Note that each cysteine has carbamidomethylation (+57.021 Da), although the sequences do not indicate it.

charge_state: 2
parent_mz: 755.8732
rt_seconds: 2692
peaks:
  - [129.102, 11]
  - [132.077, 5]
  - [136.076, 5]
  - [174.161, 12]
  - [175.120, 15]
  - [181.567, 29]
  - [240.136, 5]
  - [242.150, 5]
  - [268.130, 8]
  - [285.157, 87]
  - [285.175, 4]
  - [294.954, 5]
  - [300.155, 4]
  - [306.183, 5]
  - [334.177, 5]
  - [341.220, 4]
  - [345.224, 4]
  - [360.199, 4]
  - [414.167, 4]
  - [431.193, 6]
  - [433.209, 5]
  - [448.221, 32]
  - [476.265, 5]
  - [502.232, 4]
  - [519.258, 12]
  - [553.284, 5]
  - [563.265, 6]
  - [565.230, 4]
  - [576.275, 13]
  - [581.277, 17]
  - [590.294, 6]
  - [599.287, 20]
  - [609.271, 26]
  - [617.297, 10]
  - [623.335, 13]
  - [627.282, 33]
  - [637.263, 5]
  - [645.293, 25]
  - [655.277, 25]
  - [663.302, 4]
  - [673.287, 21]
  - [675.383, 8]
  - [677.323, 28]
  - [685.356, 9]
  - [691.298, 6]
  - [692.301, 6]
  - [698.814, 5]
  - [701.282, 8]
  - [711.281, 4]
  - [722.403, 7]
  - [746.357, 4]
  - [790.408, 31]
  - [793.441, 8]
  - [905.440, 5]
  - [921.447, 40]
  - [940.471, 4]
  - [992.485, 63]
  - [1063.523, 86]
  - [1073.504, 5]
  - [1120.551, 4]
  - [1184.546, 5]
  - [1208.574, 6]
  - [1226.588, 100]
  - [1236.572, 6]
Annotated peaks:
| m/z | ion |
|---|---|
| 136.076 | immonium Y |
| 175.120 | y1 |
| 268.130 | b2-NH3 |
| 285.157 | b2 |
| 306.183 | internal K(+42.01)Y-CO |
| 334.177 | internal K(+42.01)Y |
| 360.199 | y3 |
| 431.193 | b3-NH3 |
| 433.209 | internal MLTS |
| 448.221 | b3 |
| 502.232 | b4-NH3 |
| 519.258 | b4 |
| 576.275 | y5 |
| 590.294 | b5 |
| 677.323 | y6 |
| 790.408 | y7 |
| 921.447 | y8 |
| 992.485 | y9 |
| 1063.523 | y10 |
| 1208.574 | y11-H2O |
| 1226.588 | y11 |
Interpretation: NK(+42.01)YAAMLTSENAR, probability 0.98
PTMs: acetylation on K2 | Theoretical neutral mass: 1509.7246 Da | Share of listed intensity explained: 58% | Cleavages seen: 9 of 12 | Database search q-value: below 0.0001 | Protein match: Exosome complex component RRP45 (RRP45, Q05636) | Precursor neutral mass: 1509.732 Da

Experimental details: The sample originates from Saccharomyces cerevisiae. The study measures how much alanine is wrongly incorporated into yeast proteins when cells express one of 57 alanine tRNAs with altered anticodons. Each strain carries a single-copy plasmid with one tRNA variant under doxycycline induction, and the proteome is analysed by LC-MS/MS to detect substitutions of the codon-specified amino acid by alanine. Sample conditions: material: cells; medium: medium lacking leucine and uracil. The peptides result from digestion with trypsin. These are HCD spectra acquired on Orbitrap Eclipse.